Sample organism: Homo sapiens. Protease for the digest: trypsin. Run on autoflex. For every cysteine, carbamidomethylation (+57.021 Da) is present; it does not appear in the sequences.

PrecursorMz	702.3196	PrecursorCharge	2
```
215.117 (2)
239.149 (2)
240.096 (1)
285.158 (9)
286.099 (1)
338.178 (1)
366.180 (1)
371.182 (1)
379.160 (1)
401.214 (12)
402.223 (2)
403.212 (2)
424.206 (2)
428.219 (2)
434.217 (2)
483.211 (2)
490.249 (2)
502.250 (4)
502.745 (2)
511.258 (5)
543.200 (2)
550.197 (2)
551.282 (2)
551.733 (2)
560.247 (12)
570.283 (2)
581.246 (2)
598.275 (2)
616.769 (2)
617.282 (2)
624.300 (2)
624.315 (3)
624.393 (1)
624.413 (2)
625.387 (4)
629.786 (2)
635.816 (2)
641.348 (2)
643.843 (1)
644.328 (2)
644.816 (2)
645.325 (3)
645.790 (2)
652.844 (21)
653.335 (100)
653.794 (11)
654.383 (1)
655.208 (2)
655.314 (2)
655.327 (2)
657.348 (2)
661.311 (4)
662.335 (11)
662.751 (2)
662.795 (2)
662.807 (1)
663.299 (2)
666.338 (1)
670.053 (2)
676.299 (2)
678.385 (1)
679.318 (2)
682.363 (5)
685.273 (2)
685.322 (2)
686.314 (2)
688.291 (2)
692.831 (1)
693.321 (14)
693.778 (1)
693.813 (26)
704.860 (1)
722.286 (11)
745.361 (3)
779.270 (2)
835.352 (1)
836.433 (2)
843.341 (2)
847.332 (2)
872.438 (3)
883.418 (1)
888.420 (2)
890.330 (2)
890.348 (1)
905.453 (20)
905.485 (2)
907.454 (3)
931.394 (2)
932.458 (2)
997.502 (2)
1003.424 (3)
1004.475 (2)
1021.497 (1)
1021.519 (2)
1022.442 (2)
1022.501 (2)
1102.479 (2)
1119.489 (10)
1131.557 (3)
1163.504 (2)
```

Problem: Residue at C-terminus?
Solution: R, arginine.

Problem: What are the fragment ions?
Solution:
b3	285.158
y3	401.214
y8-H3PO4 2+	434.217
y8 2+	483.211
y10-H3PO4 2+	511.258
y4-H2O	550.197
y10-NH3 2+	551.733
y10 2+	560.247
y6-H3PO4	624.315
p-H3PO4 2+	653.335
b7	682.363
p-H2O 2+	693.321
p-NH3 2+	693.813
y6	722.286
b9	836.433
b10-H3PO4	905.453
b10	1003.424
y10-H3PO4	1021.519
y9	1022.442
y10-NH3	1102.479
y10	1119.489
b12-H3PO4	1131.557

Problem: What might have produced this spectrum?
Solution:
* NGLPGSRPGS[Phospho]PER (high)

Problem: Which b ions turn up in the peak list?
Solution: b3, b7, b9 and b10.